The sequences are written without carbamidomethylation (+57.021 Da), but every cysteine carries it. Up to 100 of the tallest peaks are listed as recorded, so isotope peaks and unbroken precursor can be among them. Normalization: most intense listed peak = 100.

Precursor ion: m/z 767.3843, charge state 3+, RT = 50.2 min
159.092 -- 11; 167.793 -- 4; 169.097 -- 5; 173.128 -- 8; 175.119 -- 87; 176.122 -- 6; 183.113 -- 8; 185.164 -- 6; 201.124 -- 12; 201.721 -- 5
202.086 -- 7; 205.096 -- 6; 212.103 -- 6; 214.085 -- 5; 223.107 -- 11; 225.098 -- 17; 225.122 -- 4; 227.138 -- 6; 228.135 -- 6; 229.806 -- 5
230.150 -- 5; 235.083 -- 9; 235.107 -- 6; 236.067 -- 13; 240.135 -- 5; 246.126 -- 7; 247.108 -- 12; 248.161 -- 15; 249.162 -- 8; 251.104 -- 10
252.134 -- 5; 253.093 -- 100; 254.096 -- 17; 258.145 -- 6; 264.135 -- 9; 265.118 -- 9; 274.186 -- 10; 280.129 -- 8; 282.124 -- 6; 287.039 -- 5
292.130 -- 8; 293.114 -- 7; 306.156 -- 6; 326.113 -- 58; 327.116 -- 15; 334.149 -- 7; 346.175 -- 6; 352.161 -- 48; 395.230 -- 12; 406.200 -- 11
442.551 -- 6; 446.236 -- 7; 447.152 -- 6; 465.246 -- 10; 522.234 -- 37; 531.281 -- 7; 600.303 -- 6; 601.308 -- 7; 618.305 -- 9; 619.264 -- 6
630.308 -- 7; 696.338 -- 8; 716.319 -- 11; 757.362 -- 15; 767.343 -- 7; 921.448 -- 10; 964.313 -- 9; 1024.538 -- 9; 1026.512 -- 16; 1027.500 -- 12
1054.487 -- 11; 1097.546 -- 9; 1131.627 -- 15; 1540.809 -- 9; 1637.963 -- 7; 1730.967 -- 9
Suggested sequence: DHVLYELYYRPEQAQFTK
Match confidence: probable
Molecular formula: C107H154N26O31
Theoretical neutral mass: 2299.1273 Da
Error: +1.6 ppm
Bond coverage: 6 of 17
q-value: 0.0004
Protein: Dynactin subunit 2 (RRG08_001765, A0AAE1AKM2)
Precursor neutral mass: 2299.131 Da
Order not fixed by the main ion series: D1-H2, Y5-E6, L7-Q15, T17-K18
Peak annotations:
- a2+, 225.098
- y2-H2O+, 230.150
- b2-H2O+, 235.083
- y2+, 248.161
- b2+, 253.093
- b2+ isotope, 254.096
- b3-H2O+, 334.149
- b3+, 352.161
- y3+, 395.230
- internal LYE, 406.200
- b4+, 465.246
- b6+, 757.362
- y16++, 1024.538

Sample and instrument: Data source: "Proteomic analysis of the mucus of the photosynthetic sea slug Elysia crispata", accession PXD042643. Material from Elysia crispata was analysed. The study characterises the protein composition of mucus secreted by the photosynthetic sea slug Elysia crispata. Mucus was collected from laboratory-reared adults as three pooled samples (seven animals each) to assess sampling reproducibility and annotate mucus protein functions. Mucus extracted in Tris/urea/SDS buffer, reduced, alkylated, acetone-precipitated; SDS-PAGE, in-gel trypsin digestion; nanoLC (EASY-Spray C18, 120 min gradient) on Q Exactive Orbitrap MS/MS. Sample conditions: material: mucus; time: adult. The peptides come from proteins digested with trypsin. Instrument: Q Exactive (fragmentation by HCD).